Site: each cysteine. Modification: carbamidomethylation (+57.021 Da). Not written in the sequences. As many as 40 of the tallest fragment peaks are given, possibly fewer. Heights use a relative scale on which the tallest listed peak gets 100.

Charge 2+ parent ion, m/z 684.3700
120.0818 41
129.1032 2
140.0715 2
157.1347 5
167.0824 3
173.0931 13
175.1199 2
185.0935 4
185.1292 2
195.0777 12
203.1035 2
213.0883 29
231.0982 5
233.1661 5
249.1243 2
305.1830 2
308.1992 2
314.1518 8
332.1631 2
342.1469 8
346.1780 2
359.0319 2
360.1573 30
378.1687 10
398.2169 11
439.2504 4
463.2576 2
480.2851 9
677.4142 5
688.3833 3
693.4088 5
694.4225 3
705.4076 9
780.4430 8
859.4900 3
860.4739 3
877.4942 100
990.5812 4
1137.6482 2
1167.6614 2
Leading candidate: ETFLPSGRPPLPG (confidence 99%)
PTMs: none; Molecular formula: C63H98N16O18; Calculated mass: 1366.7245 Da; Share of listed intensity explained: 79%; Protein's organism: Homo sapiens; Neutral mass: 1366.725 Da; Order taken from the database: E1-T2, G7-R8, P9-L11, P12-G13
Matched peaks:
- 120.0818: Imm-F
- 167.0824: PS-H2O internal
- 173.0931: y2+
- 185.0935: PS internal
- 203.1035: a2+
- 213.0883: b2-H2O+
- 231.0982: b2+
- 249.1243: TF internal
- 308.1992: PPL internal
- 360.1573: b3-H2O+
- 378.1687: b3+
- 398.2169: PSGR internal
- 439.2504: y9++
- 480.2851: y5+
- 693.4088: y7+
- 780.4430: y8+
- 859.4900: y9-H2O+
- 860.4739: y9-NH3+
- 877.4942: y9+
- 990.5812: y10+
- 1137.6482: y11+

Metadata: The specimen is from Homo sapiens. The peptide ions were fragmented by HCD.